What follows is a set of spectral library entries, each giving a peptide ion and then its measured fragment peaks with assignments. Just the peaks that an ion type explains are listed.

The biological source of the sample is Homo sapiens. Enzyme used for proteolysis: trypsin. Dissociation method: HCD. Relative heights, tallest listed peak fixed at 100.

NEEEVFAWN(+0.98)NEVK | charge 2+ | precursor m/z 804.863
1) 102.055=31 "imm. E"
2) 120.081=43 "imm. F"
3) 129.103=31 "y1-18"
4) 130.086=30 "y1-17"
5) 147.113=40 "y1"
6) 159.092=11 "imm. W"
7) 216.098=43 "a2"
8) 226.082=26 "b2-18"
9) 227.066=9 "b2-17"
10) 241.082=12 "int(EE-18)"
11) 244.093=89 "b2"
12) 246.181=13 "y2"
13) 259.093=26 "int(EE)"
14) 356.110=13 "b3-17"
15) 358.163=8 "int(EEV)"
16) 370.124=8 "int(EEE-18)"
17) 373.136=50 "b3"
18) 388.139=12 "int(EEE)"
19) 484.167=10 "b4-18"
20) 485.150=14 "b4-17"
21) 489.267=22 "y4"
22) 502.180=52 "b4"
23) 601.249=14 "b5"
24) 604.299=22 "y5"
25) 790.375=45 "y6"
26) 861.413=61 "y7"
27) 1008.482=100 "y8"
28) 1107.552=41 "y9"
29) 1236.598=30 "y10"
30) 1365.647=27 "y11"
Estimated confidence: 98%

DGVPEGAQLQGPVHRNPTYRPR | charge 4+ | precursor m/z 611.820
1) 101.071=14 "imm. Q"
2) 110.072=7 "imm. H"
3) 129.066=6 "int(GA)"
4) 136.076=9 "imm. Y"
5) 145.061=5 "a2"
6) 157.109=5 "y1-18"
7) 173.056=20 "b2"
8) 199.108=55 "int(PT)"
9) 227.103=41 "int(PE)"
10) 244.129=19 "a3"
11) 257.125=10 "int(GAQ)"
12) 272.124=19 "b3"
13) 272.171=4 "y2"
14) 284.124=18 "int(PEG)"
15) 355.161=12 "int(PEGA)"
16) 483.220=11 "int(PEGAQ)"
17) 483.932=6 "y12(3+)"
18) 544.040=73 "y19(4+)"
19) 544.291=80 "y19(4+) M+1"
20) 564.313=9 "y14(3+)"
21) 590.310=6 "y9-17(2+)"
22) 596.302=6 "int(PEGAQL)"
23) 598.824=5 "y9(2+)"
24) 606.999=13 "y15(3+)"
25) 630.679=8 "y16(3+)"
26) 649.686=88 "y17(3+)"
27) 692.700=58 "y18(3+)"
28) 696.884=10 "y11(2+)"
29) 716.882=11 "y12-17(2+)"
30) 725.051=100 "y19(3+)"
31) 780.420=5 "y13-18(2+)"
32) 780.912=13 "y13-17(2+)"
33) 837.455=5 "y14-17(2+)"
34) 837.956=7 "y14-17(2+) M+1"
35) 845.967=21 "y14(2+)"
36) 901.484=8 "y15-17(2+)"
37) 909.996=12 "y15(2+)"
38) 945.514=5 "y16(2+)"
39) 965.513=10 "y17-17(2+)"
40) 974.025=32 "y17(2+)"
41) 1030.035=5 "y18-17(2+)"
42) 1038.547=11 "y18(2+)"
Estimated confidence: 98%

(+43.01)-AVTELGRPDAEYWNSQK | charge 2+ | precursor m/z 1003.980
1) 147.113=67 "y1"
2) 159.092=99 "imm. W"
3) 186.124=8 "a2"
4) 202.082=12 "int(NS)"
5) 214.119=64 "b2"
6) 216.098=29 "int(SQ)"
7) 231.098=12 "int(TE)"
8) 257.160=30 "y2-18"
9) 258.145=48 "y2-17"
10) 275.171=37 "y2"
11) 297.157=47 "b3-18"
12) 315.166=26 "b3"
13) 350.148=9 "int(YW)"
14) 362.203=93 "y3"
15) 426.197=67 "b4-18"
16) 444.209=23 "b4"
17) 459.221=22 "y4-17"
18) 476.244=60 "y4"
19) 662.329=37 "y5"
20) 753.397=11 "b7-17"
21) 770.419=49 "b7"
22) 825.389=12 "y6"
23) 965.469=35 "b9-17"
24) 982.489=100 "b9"
25) 995.471=69 "prec-17(2+)"
26) 1025.473=12 "y8"
27) 1165.551=24 "b11-17"
28) 1182.576=68 "b11"
29) 1237.555=12 "y10"
30) 1317.644=12 "a12"
31) 1328.625=20 "b12-17"
32) 1345.634=68 "b12"
33) 1450.673=26 "y12"
34) 1514.679=12 "b13-17"
35) 1531.717=35 "b13"
36) 1563.757=11 "y13"
37) 1628.747=20 "b14-17"
38) 1645.754=9 "b14"
Estimated confidence: 99%

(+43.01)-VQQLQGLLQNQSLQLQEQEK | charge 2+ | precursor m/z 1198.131
1) 101.071=43 "imm. Q"
2) 115.087=33 "a1"
3) 129.102=29 "y1-18"
4) 130.086=13 "y1-17"
5) 143.081=26 "b1"
6) 147.113=23 "y1"
7) 254.114=14 "b2-17"
8) 258.146=21 "y2-18"
9) 271.140=92 "b2"
10) 276.155=14 "y2"
11) 299.170=24 "int(LQG)"
12) 356.193=49 "int(LQN)"
13) 370.208=38 "int(QQL)"
14) 382.172=18 "b3-17"
15) 386.204=17 "y3-18"
16) 387.187=32 "y3-17"
17) 399.198=100 "b3"
18) 404.212=18 "y3"
19) 412.254=15 "int(LQGL)"
20) 427.231=11 "int(QLQG)"
21) 499.250=14 "int(QLQE)"
22) 512.282=52 "b4"
23) 515.245=21 "y4-18"
24) 533.256=43 "y4"
25) 643.300=13 "y5-18"
26) 644.286=18 "y5-17"
27) 661.315=52 "y5"
28) 697.362=65 "b6"
29) 774.400=60 "y6"
30) 885.430=15 "y7-17"
31) 902.462=15 "y7"
32) 1015.542=22 "y8"
33) 1102.570=22 "y9"
Estimated confidence: 99%